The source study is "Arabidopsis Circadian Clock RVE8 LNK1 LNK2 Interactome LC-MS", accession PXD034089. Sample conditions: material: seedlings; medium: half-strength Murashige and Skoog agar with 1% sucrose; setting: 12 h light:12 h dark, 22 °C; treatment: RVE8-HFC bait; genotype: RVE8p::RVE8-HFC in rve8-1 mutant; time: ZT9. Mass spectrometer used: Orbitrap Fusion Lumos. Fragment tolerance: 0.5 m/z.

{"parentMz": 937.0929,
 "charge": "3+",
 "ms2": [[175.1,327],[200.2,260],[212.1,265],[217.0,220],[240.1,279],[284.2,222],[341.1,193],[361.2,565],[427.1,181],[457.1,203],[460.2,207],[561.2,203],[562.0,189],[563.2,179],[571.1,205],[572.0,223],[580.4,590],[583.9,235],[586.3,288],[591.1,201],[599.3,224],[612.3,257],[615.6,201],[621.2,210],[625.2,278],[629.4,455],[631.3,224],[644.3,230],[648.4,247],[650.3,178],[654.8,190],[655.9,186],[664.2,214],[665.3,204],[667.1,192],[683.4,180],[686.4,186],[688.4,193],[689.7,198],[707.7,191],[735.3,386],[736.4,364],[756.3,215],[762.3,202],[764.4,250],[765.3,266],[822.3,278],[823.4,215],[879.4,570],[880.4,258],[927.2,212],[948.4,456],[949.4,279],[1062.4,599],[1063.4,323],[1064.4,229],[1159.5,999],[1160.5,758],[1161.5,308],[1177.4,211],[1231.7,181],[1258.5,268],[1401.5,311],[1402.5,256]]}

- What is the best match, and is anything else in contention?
  AQKEEGPADSLALGNAPNS(ph)GSSSTVGER
Match probability: 95%

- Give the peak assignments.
  175.1: y(1) +R, 361.2: y(3) +GE, 460.2: y(4) +V, 561.2: y(5) +T, 648.4: y(6) +S, 735.3: y(7) +S, 822.3: y(8) +S, 879.4: y(9) +G, 1160.5: y(11) +NS(ph), 629.4: y(12)++ +P, 1177.4: y(24)++, 200.2: b(2) +AQ, 457.1: b(4) +KE, 586.3: b(5) +E, 599.3: b(12)++, 948.4: y(10)-H3PO4, 1062.4: y(11)-H3PO4, 1159.5: y(12)-H3PO4, 580.4: y(12)-H3PO4++, 625.2: b(6)-H2O, 880.4: y(9) isotope, 949.4: y(10)-H3PO4 isotope, 1063.4: y(11)-H3PO4 isotope, 1161.5: y(11) isotope

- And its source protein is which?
  Protein LNK2 (LNK2, F4JCX9), residues 624 to 651.

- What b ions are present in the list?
  b2, b4, b5 and b12.

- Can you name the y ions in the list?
  y1, y3, y4, y5, y6, y7, y8, y9, y11, y12 and y24.

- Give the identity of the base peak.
  The signal at m/z 1159.5 corresponds to y(12)-H3PO4, namely the last 12 residues (PNSGSSSTVGER), charge 1+ after loss of phosphoric acid.